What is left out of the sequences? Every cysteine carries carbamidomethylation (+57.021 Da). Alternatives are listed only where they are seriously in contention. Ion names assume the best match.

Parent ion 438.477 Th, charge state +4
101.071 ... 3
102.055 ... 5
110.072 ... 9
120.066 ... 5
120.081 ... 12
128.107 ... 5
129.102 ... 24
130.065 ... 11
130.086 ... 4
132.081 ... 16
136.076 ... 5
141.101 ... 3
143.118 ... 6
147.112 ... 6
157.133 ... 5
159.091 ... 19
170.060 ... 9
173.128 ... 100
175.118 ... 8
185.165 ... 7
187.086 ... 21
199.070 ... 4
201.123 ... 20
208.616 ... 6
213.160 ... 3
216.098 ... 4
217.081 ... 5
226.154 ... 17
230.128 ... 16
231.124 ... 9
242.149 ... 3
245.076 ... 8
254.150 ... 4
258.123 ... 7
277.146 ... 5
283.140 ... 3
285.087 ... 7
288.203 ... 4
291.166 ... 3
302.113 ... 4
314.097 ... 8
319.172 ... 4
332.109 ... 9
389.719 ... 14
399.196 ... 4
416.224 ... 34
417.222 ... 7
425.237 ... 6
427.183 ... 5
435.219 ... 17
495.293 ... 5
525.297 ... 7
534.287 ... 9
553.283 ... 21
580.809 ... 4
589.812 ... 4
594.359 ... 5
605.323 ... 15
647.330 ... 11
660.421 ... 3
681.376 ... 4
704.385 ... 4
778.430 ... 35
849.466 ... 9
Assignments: 102.055 [imm. E], 110.072 [imm. H], 159.091 [imm. W], 173.128 [a2], 175.118 [y1], 199.070 [internal ES-H2O], 201.123 [b2], 208.616 [y4++], 217.081 [internal ES], 226.154 [internal PK], 230.128 [internal AW-CO], 245.076 [internal DE], 254.150 [b3-H2O], 258.123 [internal AW], 277.146 [y5++], 302.113 [internal WD], 314.097 [internal DES-H2O], 319.172 [y3], 332.109 [internal DES], 389.719 [y7++], 399.196 [y4-NH3], 416.224 [y4], 425.237 [y8++], 525.297 [y10++], 553.283 [y5], 580.809 [y11-H2O++], 589.812 [y11++], 647.330 [y12++], 681.376 [y6], 778.430 [y7], 849.466 [y8]
Best hit: SLAWDESLAPKHPGSR
ID confidence: 0.99
Elemental formula: C77H119N23O24; Precursor neutral mass: 1749.879 Da; Order not shown by the fragments: S1-L2, A3-W4, S7-L8, G14-S15

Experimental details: The sample is from Homo sapiens. Sample conditions: material: peripheral blood mononuclear cells; treatment: inflammatory stimulation plus dexamethasone; extract: cytoplasmic proteins. The data were collected using HCD fragmentation.